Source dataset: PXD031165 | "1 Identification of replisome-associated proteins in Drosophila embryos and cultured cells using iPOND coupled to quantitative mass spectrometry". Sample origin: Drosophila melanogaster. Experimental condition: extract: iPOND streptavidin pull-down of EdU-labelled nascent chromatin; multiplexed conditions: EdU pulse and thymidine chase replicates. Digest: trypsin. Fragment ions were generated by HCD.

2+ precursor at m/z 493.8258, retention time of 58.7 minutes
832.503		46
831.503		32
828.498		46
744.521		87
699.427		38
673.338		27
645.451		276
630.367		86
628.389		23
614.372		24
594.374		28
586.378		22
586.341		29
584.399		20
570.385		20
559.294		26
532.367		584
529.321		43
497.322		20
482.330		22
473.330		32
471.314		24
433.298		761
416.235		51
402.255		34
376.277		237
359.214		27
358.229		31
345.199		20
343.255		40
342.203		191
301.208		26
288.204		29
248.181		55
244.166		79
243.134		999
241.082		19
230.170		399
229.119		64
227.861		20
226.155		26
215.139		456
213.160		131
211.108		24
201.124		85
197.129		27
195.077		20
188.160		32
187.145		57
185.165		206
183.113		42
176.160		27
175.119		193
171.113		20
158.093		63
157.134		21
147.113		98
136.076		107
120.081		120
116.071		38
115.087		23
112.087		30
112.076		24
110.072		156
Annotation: 185.165: internal-VL-CO, 201.124: internal-EV-CO, 211.108: internal-EV-H2O, 213.160: internal-VL, 215.139: a2, 229.119: internal-EV, 230.170: tag ion, 243.134: b2, 342.203: b3, 376.277: y1, 433.298: y2, 532.367: y3, 645.451: y4, 744.521: y5
Peptide: IEVLVGK(tmt)
Estimated probability: 95%
Mods: a TMT 6/10/11-plex tag on K7 | Chemical formula: C43[13C]4H84N9[15N]O12 | Precursor mass error: -0.4 ppm | Explained intensity: 68% | Cleavages seen: 5 of 6 | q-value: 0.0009 | Protein: Large ribosomal subunit protein uL24m (mRpL24, Q9VMY1) | Location: 90-96 | Species: Drosophila melanogaster | Measured neutral mass: 985.637 Da | Residues whose order the peaks leave open: I1-E2